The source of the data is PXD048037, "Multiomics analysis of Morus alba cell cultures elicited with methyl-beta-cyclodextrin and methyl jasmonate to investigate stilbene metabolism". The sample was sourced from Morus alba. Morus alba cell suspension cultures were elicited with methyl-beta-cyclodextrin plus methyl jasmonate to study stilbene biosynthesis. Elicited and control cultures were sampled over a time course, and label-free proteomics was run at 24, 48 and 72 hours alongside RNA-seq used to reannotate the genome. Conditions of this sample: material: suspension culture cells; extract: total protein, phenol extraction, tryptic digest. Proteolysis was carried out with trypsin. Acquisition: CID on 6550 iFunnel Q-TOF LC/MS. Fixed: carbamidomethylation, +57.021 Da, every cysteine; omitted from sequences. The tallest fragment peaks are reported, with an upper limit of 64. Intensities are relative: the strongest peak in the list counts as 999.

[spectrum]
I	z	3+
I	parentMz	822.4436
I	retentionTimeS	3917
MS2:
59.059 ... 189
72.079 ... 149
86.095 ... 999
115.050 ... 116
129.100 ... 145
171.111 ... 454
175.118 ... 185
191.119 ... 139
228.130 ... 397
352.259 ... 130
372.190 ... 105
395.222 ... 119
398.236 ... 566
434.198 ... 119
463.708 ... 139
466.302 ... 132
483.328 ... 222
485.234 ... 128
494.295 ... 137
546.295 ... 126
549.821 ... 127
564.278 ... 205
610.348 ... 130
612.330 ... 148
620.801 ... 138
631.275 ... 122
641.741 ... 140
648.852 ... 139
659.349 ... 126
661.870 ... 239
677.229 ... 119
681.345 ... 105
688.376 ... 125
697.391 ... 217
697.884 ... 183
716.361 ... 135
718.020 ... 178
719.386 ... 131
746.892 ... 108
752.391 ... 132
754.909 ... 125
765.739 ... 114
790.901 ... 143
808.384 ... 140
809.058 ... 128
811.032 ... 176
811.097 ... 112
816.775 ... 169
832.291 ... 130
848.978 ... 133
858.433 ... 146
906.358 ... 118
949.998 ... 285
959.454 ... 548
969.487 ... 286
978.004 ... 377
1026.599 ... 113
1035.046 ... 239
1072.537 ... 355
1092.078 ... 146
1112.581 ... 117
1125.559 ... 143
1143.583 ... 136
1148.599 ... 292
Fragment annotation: none made
Peptide: not identified
Neutral mass: 2464.309 Da